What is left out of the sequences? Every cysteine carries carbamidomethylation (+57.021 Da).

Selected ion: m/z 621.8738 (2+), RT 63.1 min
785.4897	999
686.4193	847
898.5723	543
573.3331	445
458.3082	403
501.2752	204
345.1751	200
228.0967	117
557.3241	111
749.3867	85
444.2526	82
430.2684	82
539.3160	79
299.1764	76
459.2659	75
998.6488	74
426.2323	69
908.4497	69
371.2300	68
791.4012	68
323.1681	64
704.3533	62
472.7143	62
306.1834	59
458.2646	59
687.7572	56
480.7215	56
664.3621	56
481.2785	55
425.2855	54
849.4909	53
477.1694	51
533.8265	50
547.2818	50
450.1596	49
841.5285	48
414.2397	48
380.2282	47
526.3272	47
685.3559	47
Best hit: ASSVLVIDGLLR, strong, 90%
Mods: none | Formula: C55H99N15O17 | Theoretical neutral mass: 1241.7343 Da | Mass error: -1.0 ppm | Share of listed intensity explained: 68% | Bond coverage: 5 of 11 | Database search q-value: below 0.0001 | Protein match: Glucagon receptor (GCGR, P47871) | Protein positions: 188-199 | Protein's organism: Homo sapiens | Observed mass: 1241.733 Da
Fragment matches: b3-H2O (228.10) | b4 (345.18) | a5 (430.27) | b5 (458.26) | y4 (458.31) | y10-H2O 2+ (533.83) | b6-H2O (539.32) | b6 (557.32) | y5 (573.33) | y6 (686.42) | y7 (785.49) | y8 (898.57)

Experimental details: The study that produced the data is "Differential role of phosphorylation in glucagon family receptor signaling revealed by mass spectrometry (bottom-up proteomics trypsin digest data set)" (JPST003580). The analysed material came from Homo sapiens. Sample details: strain: FreeStyle 293-F; material: cells; treatment: vehicle (DMSO); time: 10 min. Digestion protease: trypsin.